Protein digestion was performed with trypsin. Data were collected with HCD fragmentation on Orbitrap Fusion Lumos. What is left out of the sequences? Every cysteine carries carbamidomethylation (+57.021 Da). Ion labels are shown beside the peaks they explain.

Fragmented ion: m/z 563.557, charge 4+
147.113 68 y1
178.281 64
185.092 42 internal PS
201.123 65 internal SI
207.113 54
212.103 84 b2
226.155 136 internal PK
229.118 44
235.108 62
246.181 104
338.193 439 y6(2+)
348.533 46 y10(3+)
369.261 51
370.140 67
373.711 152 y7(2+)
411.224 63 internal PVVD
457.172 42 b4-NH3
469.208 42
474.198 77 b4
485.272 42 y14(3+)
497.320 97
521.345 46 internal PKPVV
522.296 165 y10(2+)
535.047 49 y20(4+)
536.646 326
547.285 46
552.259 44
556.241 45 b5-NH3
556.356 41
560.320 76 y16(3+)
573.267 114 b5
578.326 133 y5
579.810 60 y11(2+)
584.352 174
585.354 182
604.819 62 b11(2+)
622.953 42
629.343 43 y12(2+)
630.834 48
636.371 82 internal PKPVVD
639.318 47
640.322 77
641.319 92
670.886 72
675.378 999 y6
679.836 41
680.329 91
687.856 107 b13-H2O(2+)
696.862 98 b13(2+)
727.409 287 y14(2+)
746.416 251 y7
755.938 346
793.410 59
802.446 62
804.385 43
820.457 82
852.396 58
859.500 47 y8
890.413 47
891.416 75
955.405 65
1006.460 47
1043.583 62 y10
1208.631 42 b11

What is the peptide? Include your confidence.
NPDFVPKPVVDPSIAPSSRTK
Chance of being right: 99%